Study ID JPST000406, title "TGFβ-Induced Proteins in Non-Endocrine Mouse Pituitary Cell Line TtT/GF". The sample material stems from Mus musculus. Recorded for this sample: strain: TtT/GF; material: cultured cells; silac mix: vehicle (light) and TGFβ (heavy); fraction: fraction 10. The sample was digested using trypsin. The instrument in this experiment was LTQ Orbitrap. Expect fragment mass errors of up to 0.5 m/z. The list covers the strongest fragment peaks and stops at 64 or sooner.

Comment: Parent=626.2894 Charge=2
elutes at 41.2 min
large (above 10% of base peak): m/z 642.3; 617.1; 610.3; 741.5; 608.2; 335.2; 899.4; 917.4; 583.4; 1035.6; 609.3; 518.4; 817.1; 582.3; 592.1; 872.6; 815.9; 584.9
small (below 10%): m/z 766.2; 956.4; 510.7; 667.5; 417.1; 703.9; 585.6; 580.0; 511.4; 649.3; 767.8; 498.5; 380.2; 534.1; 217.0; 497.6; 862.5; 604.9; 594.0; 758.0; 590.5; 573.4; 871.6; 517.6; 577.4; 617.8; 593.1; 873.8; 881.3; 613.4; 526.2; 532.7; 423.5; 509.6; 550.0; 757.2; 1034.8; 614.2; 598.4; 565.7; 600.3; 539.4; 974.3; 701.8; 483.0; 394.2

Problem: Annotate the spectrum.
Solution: 335.2 is y_3 +GPR[Label:13C(6)] | 498.5 is y_4 +Y | 642.3 is y_6 +GS | 741.5 is y_7 +V | 872.6 is y_8 +M | 1035.6 is y_9 +Y | 518.4 is y_9^2 | 217.0 is b_2 +TD | 380.2 is b_3 +Y | 511.4 is b_4 +M | 610.3 is b_5 +V | 667.5 is b_6 +G | 917.4 is b_8 +SY | 974.3 is b_9 +G | 649.3 is b_6-H2O | 899.4 is b_8-H2O | 956.4 is b_9-H2O | 582.3 is a_5 | 617.1 is prec-H2O^2 | 873.8 is y_8 M+1

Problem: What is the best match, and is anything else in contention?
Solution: TDYMVGSYGPR[Label:13C(6)]
Estimated probability: 99%
Also possible: none found

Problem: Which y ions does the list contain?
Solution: y3, y4, y6, y7, y8 and y9.

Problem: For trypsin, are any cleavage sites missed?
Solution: No, none.

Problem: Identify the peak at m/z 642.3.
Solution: It is y_6 at m/z 642.3: the last 6 residues (GSYGPR), charge 1+.

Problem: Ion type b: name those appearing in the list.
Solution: b2, b3, b4, b5, b6, b8 and b9.